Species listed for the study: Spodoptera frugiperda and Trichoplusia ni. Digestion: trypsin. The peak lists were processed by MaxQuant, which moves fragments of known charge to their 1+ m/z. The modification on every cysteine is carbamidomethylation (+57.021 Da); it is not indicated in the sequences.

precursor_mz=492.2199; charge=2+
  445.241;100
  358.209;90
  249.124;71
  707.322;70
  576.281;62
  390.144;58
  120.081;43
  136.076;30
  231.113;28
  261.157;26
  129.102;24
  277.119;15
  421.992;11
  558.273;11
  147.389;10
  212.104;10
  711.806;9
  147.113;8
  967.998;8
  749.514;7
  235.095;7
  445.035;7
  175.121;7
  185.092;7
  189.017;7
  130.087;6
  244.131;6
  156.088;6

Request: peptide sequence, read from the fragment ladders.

Converting the precursor at m/z 492.2199 (2+) to neutral mass gives 982.425 Da.

Start at 19.018 (water plus a proton) and follow the y series from the C-terminus:
y1 147.113: +128.095 = K
y2 261.157: +114.044 = N
y3 358.209: +97.052 = P
y4 445.241: +87.032 = S
y5 576.281: +131.040 = M
y6 707.322: +131.041 = M
Gap from the last y ion to MH+: 276.11 = a gap (could be E + F, in either order)

The steps fix <276.11>MMSPNK, where a mass stands for residues that they leave open.

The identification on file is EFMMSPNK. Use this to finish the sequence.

Gap 276.11 -> EF (276.111)
The whole peptide comes to 982.425 Da, against 982.425 measured.

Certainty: 0.99
What each peak is: 120.081 [immonium F], 129.102 [y1-H2O], 130.087 [y1-NH3], 147.113 [y1], 185.092 [int(SP)], 212.104 [int(PN)], 244.131 [y2-NH3], 249.124 [a2], 261.157 [y2], 277.119 [b2], 358.209 [y3], 390.144 [b3-H2O], 445.241 [y4], 558.273 [y5-H2O], 576.281 [y5], 707.322 [y6]